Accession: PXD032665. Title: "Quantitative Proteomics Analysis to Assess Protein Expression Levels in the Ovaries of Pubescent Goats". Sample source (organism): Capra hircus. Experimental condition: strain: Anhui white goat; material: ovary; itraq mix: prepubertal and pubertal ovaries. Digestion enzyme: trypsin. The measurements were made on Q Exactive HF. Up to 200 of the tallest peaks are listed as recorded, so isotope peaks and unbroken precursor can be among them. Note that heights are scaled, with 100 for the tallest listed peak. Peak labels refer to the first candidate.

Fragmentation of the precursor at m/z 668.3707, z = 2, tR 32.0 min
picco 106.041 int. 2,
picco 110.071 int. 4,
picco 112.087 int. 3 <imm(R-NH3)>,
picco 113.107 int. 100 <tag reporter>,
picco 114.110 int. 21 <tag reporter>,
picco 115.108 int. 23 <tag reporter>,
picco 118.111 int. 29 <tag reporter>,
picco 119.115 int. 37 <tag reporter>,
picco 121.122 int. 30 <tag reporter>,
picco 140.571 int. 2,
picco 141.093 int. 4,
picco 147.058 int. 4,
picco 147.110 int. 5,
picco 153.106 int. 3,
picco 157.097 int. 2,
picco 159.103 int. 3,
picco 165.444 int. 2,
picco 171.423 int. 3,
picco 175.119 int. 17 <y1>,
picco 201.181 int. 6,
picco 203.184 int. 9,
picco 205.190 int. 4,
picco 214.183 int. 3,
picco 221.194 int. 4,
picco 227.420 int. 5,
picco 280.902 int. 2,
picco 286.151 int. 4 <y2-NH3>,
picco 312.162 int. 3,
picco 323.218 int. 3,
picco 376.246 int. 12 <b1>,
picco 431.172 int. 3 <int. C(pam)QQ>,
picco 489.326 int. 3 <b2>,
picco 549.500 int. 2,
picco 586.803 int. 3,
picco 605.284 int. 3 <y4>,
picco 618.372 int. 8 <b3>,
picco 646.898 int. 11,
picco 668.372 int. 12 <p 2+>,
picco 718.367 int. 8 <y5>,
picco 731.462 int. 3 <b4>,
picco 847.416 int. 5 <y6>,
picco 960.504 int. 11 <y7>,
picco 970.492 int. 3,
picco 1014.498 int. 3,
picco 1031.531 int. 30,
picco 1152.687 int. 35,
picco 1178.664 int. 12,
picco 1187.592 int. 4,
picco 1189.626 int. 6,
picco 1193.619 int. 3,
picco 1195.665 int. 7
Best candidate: (itraq8)-ALEIC(pam)QQR
Probability: 75%